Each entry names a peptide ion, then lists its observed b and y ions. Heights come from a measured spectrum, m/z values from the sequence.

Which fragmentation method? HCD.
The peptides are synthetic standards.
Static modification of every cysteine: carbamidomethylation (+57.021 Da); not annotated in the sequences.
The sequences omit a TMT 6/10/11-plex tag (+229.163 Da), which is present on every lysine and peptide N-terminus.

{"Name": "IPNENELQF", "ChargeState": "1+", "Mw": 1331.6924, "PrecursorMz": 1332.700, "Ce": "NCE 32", "mz_values": [166.086, 294.145, 343.254, 440.307, 554.350, 683.393, 797.435, 926.478, 990.453, 1039.562, 1167.621], "intensity_values": [2, 4, 100, 5, 13, 21, 23, 68, 49, 44, 35], "assignment": ["y(1)", "y(2)", "b(1)", "b(2)", "b(3)", "b(4)", "b(5)", "b(6)", "y(8)", "b(7)", "b(8)"]}

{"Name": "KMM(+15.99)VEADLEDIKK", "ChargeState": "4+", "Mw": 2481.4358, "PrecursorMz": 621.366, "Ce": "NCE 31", "mz_values": [423.812, 481.326, 602.389, 640.343, 695.421, 759.943, 809.477, 818.920], "intensity_values": [100, 9, 36, 27, 18, 9, 9, 36], "assignment": ["y(3)++", "y(4)++", "y(6)++", "b(7)++", "y(8)++", "y(9)++", "y(10)++", "b(10)++"]}

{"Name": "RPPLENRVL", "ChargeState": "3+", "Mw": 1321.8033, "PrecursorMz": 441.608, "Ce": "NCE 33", "mz_values": [132.102, 193.639, 231.170, 347.234, 386.271, 387.271, 411.755, 420.751, 468.777, 469.277, 501.314, 630.357, 743.441, 840.494, 937.547], "intensity_values": [29, 21, 7, 43, 21, 7, 86, 14, 50, 71, 79, 100, 21, 14, 14], "assignment": ["y(1)", "b(1)++", "y(2)", "b(4)++", "b(1)", "y(3)", "b(5)++", "y(7)++", "b(6)++", "y(8)++", "y(4)", "y(5)", "y(6)", "y(7)", "y(8)"]}

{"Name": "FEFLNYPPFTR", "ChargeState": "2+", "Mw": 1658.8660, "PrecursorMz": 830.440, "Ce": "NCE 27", "mz_values": [175.119, 276.167, 377.239, 506.281, 520.288, 617.341, 653.350, 766.434, 780.404, 880.477, 894.447, 1007.531, 1043.540, 1154.599, 1283.642], "intensity_values": [51, 8, 53, 73, 12, 100, 39, 35, 24, 65, 29, 17, 86, 31, 20], "assignment": ["y(1)", "y(2)", "b(1)", "b(2)", "y(4)", "y(5)", "b(3)", "b(4)", "y(6)", "b(5)", "y(7)", "y(8)", "b(6)", "y(9)", "y(10)"]}

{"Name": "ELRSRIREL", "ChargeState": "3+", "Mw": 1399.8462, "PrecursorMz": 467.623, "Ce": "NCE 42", "mz_values": [132.102, 261.145, 314.703, 358.219, 359.213, 417.246, 436.269, 465.286, 472.297, 492.811, 521.828, 530.330, 686.431, 715.430, 773.463, 984.615], "intensity_values": [15, 2, 27, 6, 100, 27, 13, 10, 43, 33, 13, 24, 4, 4, 4, 3], "assignment": ["y(1)", "y(2)", "b(3)++", "b(4)++", "b(1)", "y(3)", "b(5)++", "y(7)++", "b(2)", "b(6)++", "y(8)++", "y(4)", "y(5)", "b(4)", "y(6)", "b(6)"]}

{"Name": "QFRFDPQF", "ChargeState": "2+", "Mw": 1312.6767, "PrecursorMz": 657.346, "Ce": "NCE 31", "mz_values": [166.086, 391.198, 404.737, 462.250, 510.777, 574.806, 808.467, 923.494], "intensity_values": [1, 9, 2, 100, 3, 7, 2, 20], "assignment": ["y(1)", "y(3)", "b(4)++", "b(5)++", "b(6)++", "b(7)++", "b(4)", "b(5)"]}

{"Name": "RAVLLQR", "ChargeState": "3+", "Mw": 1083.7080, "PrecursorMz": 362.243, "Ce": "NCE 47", "mz_values": [175.119, 193.639, 229.158, 278.692, 303.178, 335.234, 386.271, 416.262, 457.308, 529.346, 556.377, 628.414, 669.461, 699.451], "intensity_values": [100, 61, 27, 17, 26, 10, 8, 32, 7, 15, 11, 4, 5, 6], "assignment": ["y(1)", "b(1)++", "b(2)++", "b(3)++", "y(2)", "b(4)++", "b(1)", "y(3)", "b(2)", "y(4)", "b(3)", "y(5)", "b(4)", "y(6)"]}

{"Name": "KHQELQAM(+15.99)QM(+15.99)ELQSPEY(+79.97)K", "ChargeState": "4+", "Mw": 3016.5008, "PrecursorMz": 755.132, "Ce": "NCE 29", "mz_values": [374.678, 376.276, 423.204, 431.927, 466.720, 480.939, 491.298, 523.625, 530.749, 547.840, 572.637, 587.291, 587.428, 611.869, 615.651, 619.305, 647.388, 653.346, 696.032, 720.905, 725.043, 748.348, 784.935, 845.401, 858.452, 922.974, 932.433, 979.516, 1087.061, 1222.731], "intensity_values": [2, 8, 100, 1, 34, 3, 1, 13, 2, 2, 20, 1, 1, 8, 29, 8, 10, 6, 4, 17, 7, 4, 19, 36, 5, 16, 16, 10, 4, 1], "assignment": ["y(3)++", "y(1)", "y(4)++", "b(7)+++", "y(5)++", "b(8)+++", "b(4)++", "b(9)+++", "y(6)++", "b(5)++", "b(10)+++", "y(7)++", "b(1)", "b(6)++", "b(11)+++", "y(2)", "b(7)++", "b(12)+++", "b(13)+++", "b(8)++", "b(14)+++", "y(3)", "b(9)++", "y(4)", "b(10)++", "b(11)++", "y(5)", "b(12)++", "b(14)++", "b(6)"]}